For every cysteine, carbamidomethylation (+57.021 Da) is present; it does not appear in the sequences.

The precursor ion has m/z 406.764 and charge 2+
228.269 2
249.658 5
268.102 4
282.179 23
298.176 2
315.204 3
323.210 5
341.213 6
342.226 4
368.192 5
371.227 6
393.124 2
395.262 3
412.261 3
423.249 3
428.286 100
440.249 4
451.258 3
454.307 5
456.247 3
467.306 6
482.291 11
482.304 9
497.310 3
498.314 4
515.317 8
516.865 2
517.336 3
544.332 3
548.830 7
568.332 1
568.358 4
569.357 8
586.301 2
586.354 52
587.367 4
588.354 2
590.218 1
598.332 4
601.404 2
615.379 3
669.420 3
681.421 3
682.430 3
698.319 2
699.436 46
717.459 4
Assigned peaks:
428.286  y4
515.317  y5 +S
586.354  y6 +A
699.436  y7 +L
482.291  b5
497.310  y5-18
681.421  y7-18
341.213  y7-18^2
282.179  internal PLA
298.176  internal SPL
Best candidate: ILASPLAK 99%
Elemental formula: C38H69N9O10 | Explained intensity: 65% | Cleavages seen: 5 of 7 | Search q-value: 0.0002 | Measured neutral mass: 811.513 Da | Stretches of unproven order: L6-K8

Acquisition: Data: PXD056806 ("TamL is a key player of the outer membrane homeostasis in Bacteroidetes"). The analysed material came from Flavobacterium johnsoniae. Conditions of this sample: medium: CYE medium. Protease for the digest: trypsin. MS used: timsTOF Pro.